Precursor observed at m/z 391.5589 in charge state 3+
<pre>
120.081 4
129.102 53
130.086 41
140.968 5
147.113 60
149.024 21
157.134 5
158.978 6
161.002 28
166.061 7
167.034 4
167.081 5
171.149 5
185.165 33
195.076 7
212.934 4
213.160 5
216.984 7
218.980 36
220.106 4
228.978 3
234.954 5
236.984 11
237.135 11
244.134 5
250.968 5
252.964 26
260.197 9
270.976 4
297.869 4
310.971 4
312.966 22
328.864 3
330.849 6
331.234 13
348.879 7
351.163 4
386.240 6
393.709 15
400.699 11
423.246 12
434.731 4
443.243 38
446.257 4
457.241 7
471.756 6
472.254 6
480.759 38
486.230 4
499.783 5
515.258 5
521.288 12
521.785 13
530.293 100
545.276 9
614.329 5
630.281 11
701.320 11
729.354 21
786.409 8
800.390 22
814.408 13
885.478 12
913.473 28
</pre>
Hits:
1. IVDRDKDAIK, probability 99%
Modified residues: none; Molecular formula: C50H89N15O17; Mass error: -1.0 ppm; Intensity explained: 51%; Bonds covered: 7 of 9; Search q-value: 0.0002; Neutral mass: 1171.655 Da
Annotation:
y1-H2O+ 129.102
y1-NH3+ 130.086
y1+ 147.113
a2+ 185.165
b2+ 213.160
y2+ 260.197
y3+ 331.234
y7++ 423.246
y4+ 446.257
b8++ 457.241
y8-H2O++ 471.756
y8-H2O++ isotope 472.254
y8++ 480.759
int. VDRD 486.230
int. DRDK 515.258
y9-H2O++ 521.288
y9-NH3++ 521.785
y9++ 530.293
a8+ 885.478
b8+ 913.473

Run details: Digest: trypsin. Instrument and fragmentation method: Orbitrap Exploris 480, HCD.